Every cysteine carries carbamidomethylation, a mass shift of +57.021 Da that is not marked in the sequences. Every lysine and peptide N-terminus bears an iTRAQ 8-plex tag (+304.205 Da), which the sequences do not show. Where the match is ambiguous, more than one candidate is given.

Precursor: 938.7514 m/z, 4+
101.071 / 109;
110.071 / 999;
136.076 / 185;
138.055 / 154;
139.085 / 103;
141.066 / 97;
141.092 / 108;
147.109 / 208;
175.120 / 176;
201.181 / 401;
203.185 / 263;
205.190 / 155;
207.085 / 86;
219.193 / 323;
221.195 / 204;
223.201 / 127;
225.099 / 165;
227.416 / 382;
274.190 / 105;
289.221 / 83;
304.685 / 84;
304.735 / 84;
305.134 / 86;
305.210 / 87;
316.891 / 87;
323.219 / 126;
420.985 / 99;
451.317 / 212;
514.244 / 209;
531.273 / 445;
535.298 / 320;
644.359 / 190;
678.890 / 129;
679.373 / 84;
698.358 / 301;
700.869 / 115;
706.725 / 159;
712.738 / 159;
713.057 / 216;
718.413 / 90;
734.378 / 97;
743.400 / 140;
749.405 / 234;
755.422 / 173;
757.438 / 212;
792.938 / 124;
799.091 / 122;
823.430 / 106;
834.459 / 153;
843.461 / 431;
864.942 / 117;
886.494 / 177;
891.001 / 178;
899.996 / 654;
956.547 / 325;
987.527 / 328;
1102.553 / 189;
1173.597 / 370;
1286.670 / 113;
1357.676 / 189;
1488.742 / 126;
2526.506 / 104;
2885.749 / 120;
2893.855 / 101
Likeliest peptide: TEYPEKEVTLIHSQMALADTELLPCVR [0.99]
Modified residues: only the fixed ones
Backbone bonds with an ion: 21 of 26
Neutral mass: 3750.976 Da
Marked peaks:
101.071 / 109 (imm Q);
110.071 / 999 (imm H);
136.076 / 185 (imm Y);
138.055 / 154 (?);
139.085 / 103 (?);
141.066 / 97 (?);
141.092 / 108 (?);
147.109 / 208 (?);
175.120 / 176 (y1);
201.181 / 401 (?);
203.185 / 263 (?);
205.190 / 155 (?);
207.085 / 86 (?);
219.193 / 323 (?);
221.195 / 204 (?);
223.201 / 127 (?);
225.099 / 165 (int HS);
227.416 / 382 (?);
274.190 / 105 (y2);
289.221 / 83 (?);
304.685 / 84 (?);
304.735 / 84 (?);
305.134 / 86 (?);
305.210 / 87 (whole tag);
316.891 / 87 (?);
323.219 / 126 (?);
420.985 / 99 (?);
451.317 / 212 (?);
514.244 / 209 (y4-NH3);
531.273 / 445 (y4);
535.298 / 320 (b2);
644.359 / 190 (y5);
678.890 / 129 (b6^2);
679.373 / 84 (y12^2);
698.358 / 301 (b3);
700.869 / 115 (?);
706.725 / 159 (?);
712.738 / 159 (b13^3);
713.057 / 216 (?);
718.413 / 90 (?);
734.378 / 97 (?);
743.400 / 140 (b7^2);
749.405 / 234 (?);
755.422 / 173 (b14^3);
757.438 / 212 (y6);
792.938 / 124 (b8^2);
799.091 / 122 (b15^3);
823.430 / 106 (?);
834.459 / 153 (b9-H2O^2);
843.461 / 431 (b9^2);
864.942 / 117 (?);
886.494 / 177 (y7);
891.001 / 178 (b10-H2O^2);
899.996 / 654 (b10^2);
956.547 / 325 (b11^2);
987.527 / 328 (y8);
1102.553 / 189 (y9);
1173.597 / 370 (y10);
1286.670 / 113 (y11);
1357.676 / 189 (?);
1488.742 / 126 (y13);
2526.506 / 104 (?);
2885.749 / 120 (?);
2893.855 / 101 (?)

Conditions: organism=Capra hircus. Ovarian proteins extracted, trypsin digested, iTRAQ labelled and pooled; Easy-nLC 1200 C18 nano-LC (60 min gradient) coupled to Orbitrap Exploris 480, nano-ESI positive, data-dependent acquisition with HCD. Conditions of this sample: strain: Anhui white goat; material: ovary; itraq mix: prepubertal and pubertal ovaries. The proteins were cleaved with trypsin.